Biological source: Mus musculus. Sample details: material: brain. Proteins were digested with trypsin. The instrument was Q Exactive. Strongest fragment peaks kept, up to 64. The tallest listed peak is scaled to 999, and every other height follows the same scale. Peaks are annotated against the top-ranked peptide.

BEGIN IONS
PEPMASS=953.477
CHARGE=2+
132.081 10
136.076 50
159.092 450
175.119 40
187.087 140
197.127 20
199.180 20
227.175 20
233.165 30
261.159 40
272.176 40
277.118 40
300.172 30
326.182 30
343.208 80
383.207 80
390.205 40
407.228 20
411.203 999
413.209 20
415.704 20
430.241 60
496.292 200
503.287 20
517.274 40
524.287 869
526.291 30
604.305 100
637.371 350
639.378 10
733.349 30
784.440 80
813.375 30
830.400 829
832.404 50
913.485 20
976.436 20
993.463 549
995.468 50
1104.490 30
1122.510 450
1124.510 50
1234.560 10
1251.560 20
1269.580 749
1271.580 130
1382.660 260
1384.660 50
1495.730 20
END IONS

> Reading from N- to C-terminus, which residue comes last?
Residue: arginine (R).

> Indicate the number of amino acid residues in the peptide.
16 residues.

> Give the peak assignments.
175.119	y1
343.208	y3
430.241	y4
517.274	y5
604.305	y6
733.349	y7
830.400	y8
415.704	y8++
993.463	y9
1122.510	y10
1269.580	y11
1382.660	y12
411.203	b3
524.287	b4
637.371	b5
784.440	b6
913.485	b7
326.182	y3-NH3
813.375	y8-NH3
976.436	y9-NH3
1104.490	y10-H2O
1251.560	y11-H2O
832.404	y14-H2O++
197.127	a2
383.207	a3
496.292	a4
199.180	internal LL-CO
227.175	internal LL
233.165	internal LF-CO
261.159	internal LF
272.176	internal IW-CO
277.118	internal FE
300.172	internal IW
390.205	internal LFE
503.287	internal LLFE
136.076	imm. Y
159.092	imm. W

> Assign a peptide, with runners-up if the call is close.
{"[-17.0265]-QIWLLFEYPESSSPAR": 0.99}

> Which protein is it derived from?
Potassium voltage-gated channel subfamily A member 4 (Kcna4, Q61423), residues 293 to 308.

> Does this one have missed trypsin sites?
There are none.

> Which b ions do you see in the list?
b3, b4, b5, b6 and b7.